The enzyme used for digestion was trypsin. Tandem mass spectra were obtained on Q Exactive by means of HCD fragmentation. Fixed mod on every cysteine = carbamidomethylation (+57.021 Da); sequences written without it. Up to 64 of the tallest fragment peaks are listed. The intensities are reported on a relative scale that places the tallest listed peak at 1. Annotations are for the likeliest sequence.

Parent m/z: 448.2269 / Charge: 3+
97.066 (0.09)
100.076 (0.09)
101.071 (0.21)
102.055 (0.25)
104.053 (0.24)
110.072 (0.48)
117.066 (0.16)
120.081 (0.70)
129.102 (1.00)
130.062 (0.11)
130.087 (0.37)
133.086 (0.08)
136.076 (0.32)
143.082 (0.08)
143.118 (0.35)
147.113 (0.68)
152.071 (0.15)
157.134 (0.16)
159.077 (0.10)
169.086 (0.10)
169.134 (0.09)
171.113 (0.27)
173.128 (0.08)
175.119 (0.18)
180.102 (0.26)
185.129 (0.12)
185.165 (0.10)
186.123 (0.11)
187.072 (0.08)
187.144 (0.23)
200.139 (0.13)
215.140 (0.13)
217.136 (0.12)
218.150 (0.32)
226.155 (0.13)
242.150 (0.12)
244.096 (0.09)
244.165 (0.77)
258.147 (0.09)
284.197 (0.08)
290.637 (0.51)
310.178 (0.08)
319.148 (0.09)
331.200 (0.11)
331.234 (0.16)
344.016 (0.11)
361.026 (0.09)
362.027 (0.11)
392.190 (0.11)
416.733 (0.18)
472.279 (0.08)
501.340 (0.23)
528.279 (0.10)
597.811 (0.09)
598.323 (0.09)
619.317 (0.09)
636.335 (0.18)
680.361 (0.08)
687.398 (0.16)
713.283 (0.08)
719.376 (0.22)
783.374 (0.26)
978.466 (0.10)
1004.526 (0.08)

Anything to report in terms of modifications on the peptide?
No, none.

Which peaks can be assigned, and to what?
- y1, 147.113
- y2, 218.150
- y3, 331.234
- y5, 501.340
- y7, 687.398
- y9, 978.466
- b6, 713.283
- y1-H2O, 129.102
- y1-NH3, 130.087
- a2, 200.139
- int(GLL), 284.197
- imm. E, 102.055
- imm. M, 104.053
- imm. H, 110.072

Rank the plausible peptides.
LNHCMGEGLLAK, 0.99

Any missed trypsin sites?
There are none.